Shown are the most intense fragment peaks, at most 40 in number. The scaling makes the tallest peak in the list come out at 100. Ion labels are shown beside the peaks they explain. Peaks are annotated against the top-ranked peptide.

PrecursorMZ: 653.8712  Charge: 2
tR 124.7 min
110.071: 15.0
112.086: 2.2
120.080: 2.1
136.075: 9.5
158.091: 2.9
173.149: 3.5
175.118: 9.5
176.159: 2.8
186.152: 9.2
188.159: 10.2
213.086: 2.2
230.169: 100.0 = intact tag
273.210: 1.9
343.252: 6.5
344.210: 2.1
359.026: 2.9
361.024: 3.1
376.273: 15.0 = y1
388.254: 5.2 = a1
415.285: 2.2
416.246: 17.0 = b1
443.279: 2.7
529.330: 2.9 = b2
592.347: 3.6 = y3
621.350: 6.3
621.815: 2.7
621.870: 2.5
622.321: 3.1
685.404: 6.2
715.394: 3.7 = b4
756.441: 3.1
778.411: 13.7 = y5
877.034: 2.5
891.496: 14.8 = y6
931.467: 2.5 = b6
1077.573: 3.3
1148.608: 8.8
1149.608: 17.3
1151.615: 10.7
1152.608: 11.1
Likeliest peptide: [+229.1629]-WLGESEK[+229.1629]
Chance of being right: 90%
Formula: C54[13C]8H97N11[15N]2O17
Error: -4.3 ppm
Intensity explained: 52%
Backbone bonds with an ion: 4 of 6
Neutral mass: 1305.728 Da
Order taken from the database: G3-E4, S5-E6

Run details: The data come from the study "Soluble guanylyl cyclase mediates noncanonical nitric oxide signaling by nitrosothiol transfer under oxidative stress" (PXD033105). Organisms in this study: Mus musculus and Rattus norvegicus. Enzyme used for proteolysis: trypsin. The instrument was Q Exactive HF.